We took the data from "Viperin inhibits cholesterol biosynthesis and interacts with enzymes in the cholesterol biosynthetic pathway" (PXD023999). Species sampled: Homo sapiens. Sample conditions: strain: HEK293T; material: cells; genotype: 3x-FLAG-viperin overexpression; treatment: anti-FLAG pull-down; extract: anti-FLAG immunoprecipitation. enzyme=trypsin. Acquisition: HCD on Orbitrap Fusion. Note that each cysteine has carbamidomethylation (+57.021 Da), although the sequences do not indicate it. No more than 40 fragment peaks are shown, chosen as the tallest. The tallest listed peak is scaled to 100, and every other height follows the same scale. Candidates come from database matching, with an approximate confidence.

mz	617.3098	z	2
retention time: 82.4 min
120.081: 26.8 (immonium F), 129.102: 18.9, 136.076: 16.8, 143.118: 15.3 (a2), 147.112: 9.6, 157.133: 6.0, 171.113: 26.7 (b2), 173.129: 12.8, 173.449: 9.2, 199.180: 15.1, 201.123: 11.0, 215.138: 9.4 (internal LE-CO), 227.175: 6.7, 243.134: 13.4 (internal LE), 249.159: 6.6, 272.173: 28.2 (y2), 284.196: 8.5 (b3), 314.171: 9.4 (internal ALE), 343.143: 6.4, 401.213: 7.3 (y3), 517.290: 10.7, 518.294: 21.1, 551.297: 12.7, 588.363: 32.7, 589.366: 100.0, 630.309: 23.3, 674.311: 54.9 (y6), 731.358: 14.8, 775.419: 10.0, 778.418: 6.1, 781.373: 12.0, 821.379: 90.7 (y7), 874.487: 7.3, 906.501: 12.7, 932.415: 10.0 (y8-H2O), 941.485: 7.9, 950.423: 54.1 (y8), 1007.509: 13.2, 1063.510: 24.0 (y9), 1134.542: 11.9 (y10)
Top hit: VALEFGSEEPR
Estimated confidence: almost certain, 99%
Modifications: none
Formula: C54H84N14O19
Theoretical neutral mass: 1232.6037 Da
Explained intensity: 49%
Cleavages seen: 7 of 10
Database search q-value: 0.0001
Source protein: Transcription termination factor 2 (TTF2, Q9UNY4)
Residues: 891-901
Protein's organism: Homo sapiens
Measured neutral mass: 1232.605 Da
Order not shown by the fragments: G6-E8, P10-R11